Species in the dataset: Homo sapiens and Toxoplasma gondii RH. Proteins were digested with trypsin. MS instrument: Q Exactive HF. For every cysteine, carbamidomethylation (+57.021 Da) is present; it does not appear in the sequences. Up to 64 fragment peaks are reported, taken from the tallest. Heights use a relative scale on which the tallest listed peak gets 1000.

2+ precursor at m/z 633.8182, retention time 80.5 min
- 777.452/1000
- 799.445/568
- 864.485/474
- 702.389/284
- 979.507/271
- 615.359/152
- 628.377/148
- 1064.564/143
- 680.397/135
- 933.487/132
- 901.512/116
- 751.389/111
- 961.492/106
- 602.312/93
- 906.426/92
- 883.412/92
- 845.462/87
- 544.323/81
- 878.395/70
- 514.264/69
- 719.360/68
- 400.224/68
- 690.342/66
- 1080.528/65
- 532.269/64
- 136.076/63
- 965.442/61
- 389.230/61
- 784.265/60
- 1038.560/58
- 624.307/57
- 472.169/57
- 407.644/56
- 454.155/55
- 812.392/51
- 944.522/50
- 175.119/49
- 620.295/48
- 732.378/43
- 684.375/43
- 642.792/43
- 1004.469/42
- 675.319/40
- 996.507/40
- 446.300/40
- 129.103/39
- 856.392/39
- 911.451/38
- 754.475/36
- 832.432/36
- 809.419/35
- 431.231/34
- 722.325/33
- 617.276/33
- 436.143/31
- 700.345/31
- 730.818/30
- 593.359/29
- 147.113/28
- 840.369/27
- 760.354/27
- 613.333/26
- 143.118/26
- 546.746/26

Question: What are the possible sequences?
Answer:
  EGTDSPSFSLVK, probability 99%

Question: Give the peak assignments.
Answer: 147.113 (y1); 446.300 (y4); 593.359 (y5); 680.397 (y6); 777.452 (y7); 389.230 (y7++); 864.485 (y8); 979.507 (y9); 129.103 (y1-H2O); 961.492 (y9-H2O); 532.269 (y10-NH3++); 472.169 (b5-H2O)

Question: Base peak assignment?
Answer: The ion y7 accounts for m/z 777.452: the last 7 residues (PSFSLVK), charge 1+.